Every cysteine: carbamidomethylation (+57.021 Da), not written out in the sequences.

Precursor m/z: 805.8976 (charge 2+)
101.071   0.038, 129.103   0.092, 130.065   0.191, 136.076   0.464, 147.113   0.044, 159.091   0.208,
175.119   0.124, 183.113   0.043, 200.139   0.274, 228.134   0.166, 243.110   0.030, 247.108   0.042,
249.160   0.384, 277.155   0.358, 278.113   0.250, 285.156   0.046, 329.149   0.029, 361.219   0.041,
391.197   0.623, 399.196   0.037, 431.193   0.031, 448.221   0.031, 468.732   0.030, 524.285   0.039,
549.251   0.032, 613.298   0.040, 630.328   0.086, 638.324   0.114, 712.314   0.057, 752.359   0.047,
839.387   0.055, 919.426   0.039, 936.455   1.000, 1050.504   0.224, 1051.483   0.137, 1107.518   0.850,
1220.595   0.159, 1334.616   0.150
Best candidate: IYNIGNPSNNYSVR, probability 99%
Elemental formula: C70H107N21O23
Theoretical neutral mass: 1609.7849 Da
Precursor error: -2.6 ppm
Share of listed intensity explained: 81%
Backbone bonds with an ion: 11 of 13
Precursor neutral mass: 1609.781 Da
Order taken from the database: I1-Y2, S12-V13
Annotated peaks: 136.076: Imm-Y; 175.119: y1; 200.139: internal NI-CO; 228.134: internal NI; 249.160: a2; 277.155: b2; 278.113: internal YN; 285.156: internal NIG; 361.219: y3; 391.197: b3; 399.196: internal NIGN; 448.221: internal YNIG; 468.732: y8^2; 524.285: y4; 638.324: y5; 752.359: y6; 839.387: y7; 919.426: y8-NH3; 936.455: y8; 1050.504: y9; 1107.518: y10; 1220.595: y11

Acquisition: Proteins were proteolysed with trypsin. Mass spectrometer: Q Exactive HF. Fragmentation method: HCD.